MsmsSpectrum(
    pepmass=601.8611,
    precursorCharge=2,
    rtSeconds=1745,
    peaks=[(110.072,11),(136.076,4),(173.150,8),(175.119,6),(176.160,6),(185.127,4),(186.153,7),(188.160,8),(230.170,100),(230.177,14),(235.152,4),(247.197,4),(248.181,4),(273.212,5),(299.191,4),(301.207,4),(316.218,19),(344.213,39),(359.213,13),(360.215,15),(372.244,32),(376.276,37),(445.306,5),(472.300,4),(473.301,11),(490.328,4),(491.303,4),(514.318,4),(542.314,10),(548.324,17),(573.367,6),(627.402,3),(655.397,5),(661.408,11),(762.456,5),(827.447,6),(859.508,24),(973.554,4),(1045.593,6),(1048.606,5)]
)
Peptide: [+229.1629]-NPTIGDK[+229.1629]
Confidence: 99%
Theoretical neutral mass: 1201.7072 Da; Mass error: +0.3 ppm; Matched intensity: 59%; Bond coverage: 6 of 6; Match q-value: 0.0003; Neutral mass: 1201.708 Da
What each peak is:
230.170 intact tag
316.218 a1
344.213 b1
376.276 y1
491.303 y2
514.318 a3
542.314 b3
548.324 y3
627.402 a4
655.397 b4
661.408 y4
762.456 y5
827.447 b6
859.508 y6

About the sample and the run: The specimen is from Homo sapiens. Experimental condition: run type: fraction series; material: cells; fraction: 4. Cleaved with trypsin. Recorded with HCD fragmentation (instrument: Q Exactive HF).